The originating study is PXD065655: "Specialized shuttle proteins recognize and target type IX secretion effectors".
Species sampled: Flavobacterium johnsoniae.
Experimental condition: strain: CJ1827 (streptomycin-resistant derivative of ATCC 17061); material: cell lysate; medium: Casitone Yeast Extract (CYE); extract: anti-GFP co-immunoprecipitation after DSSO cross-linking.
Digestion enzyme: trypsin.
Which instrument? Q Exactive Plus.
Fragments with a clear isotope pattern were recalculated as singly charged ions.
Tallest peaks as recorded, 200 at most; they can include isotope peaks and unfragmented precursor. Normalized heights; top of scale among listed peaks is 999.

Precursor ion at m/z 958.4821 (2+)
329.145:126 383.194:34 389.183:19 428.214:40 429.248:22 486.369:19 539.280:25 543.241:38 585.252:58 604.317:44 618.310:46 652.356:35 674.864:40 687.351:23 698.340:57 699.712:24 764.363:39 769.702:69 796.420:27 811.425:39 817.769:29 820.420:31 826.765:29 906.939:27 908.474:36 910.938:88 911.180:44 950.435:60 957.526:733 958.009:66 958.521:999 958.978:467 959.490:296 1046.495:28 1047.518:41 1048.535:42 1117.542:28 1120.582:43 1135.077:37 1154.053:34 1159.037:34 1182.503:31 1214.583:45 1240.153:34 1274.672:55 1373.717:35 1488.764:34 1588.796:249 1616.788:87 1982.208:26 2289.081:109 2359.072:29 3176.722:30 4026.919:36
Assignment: (fo)-SNVVDVNINLTDVKDDK
Confidence: doubtful
Lower-ranked matches: S(fo)NVVDVNINLTDVKDDK (doubtful)
Annotated peaks, taking the likeliest candidate:
- b_3, 329.145
- b_4, 428.214
- b_5, 543.241
- y_7, 820.420
- y_9, 1047.518
- y_11, 1274.672
- y_12, 1373.717
- y_13, 1488.764